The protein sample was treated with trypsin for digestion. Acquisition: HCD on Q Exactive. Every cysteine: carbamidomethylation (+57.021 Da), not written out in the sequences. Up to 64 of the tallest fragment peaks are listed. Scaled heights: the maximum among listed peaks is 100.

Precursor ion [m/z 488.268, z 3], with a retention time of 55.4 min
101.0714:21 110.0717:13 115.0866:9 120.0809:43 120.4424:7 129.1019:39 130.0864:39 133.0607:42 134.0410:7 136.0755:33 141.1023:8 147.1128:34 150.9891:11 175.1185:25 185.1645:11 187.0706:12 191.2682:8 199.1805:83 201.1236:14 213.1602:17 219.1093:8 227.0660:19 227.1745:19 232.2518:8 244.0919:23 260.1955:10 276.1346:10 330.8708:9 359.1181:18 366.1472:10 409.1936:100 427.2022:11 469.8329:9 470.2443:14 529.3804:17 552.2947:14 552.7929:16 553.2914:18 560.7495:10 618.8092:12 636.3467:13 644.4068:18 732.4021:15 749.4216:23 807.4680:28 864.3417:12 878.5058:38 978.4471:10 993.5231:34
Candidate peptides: {"LLDQDAYDRLIK": "99%"}
Mods: none | Intensity explained: 48% | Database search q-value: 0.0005 | Observed mass: 1461.782 Da
Fragment matches: 147.1128 = y1, 260.1955 = y2, 529.3804 = y4, 644.4068 = y5, 807.4680 = y6, 878.5058 = y7, 993.5231 = y8, 618.8092 = y10++, 227.1745 = b2, 129.1019 = y1-H2O, 130.0864 = y1-NH3, 552.2947 = y9-H2O++, 199.1805 = a2, 359.1181 = internal DQD, 101.0714 = Q immonium, 136.0755 = Y immonium, 552.7929 = y9-H2O++ iso1, 553.2914 = y9-H2O++ iso2